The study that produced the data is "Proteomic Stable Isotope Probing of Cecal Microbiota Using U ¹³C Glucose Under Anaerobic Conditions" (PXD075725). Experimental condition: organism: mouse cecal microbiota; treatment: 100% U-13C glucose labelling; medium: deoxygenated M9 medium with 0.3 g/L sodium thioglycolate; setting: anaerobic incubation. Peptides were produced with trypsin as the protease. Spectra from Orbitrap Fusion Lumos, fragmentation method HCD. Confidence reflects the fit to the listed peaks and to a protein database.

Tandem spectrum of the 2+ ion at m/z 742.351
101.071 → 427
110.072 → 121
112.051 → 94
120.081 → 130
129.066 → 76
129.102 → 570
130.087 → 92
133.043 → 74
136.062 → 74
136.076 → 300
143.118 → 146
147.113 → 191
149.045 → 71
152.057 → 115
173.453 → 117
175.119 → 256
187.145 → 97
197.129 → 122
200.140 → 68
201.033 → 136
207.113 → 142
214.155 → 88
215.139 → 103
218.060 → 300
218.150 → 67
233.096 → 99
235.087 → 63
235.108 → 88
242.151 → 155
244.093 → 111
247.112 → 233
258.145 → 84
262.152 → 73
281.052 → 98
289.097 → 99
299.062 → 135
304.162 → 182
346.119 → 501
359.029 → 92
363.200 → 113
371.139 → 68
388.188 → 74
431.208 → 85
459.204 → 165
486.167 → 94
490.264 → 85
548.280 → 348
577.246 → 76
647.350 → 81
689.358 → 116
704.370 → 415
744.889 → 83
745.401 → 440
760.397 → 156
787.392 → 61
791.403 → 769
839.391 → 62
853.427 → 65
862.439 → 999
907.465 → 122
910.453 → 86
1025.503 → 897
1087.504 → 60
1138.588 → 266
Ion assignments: 175.12: y1, 262.15: y2, 363.20: y3, 548.28: y5, 647.35: y6, 704.37: y7, 791.40: y8, 862.44: y9, 1025.50: y10, 1138.59: y11, 218.06: b2, 346.12: b3, 459.20: b4, 431.21: a4, 207.11: int YA-28, 214.16: int QL-28, 235.11: int YA, 242.15: int QL, 289.10: int C(cam)Q, 101.07: imm. Q, 133.04: imm. C(cam), 136.08: imm. Y
Best match: GC(cam)QLYASGVGQTSR (99%)
PTMs: carbamidomethylation on C2
Elemental formula: C60H98N20O22S
Theoretical neutral mass: 1482.6885 Da
Bonds covered: 11 of 13
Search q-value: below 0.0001
Residues the ladder does not order: G1-C2, G10-Q11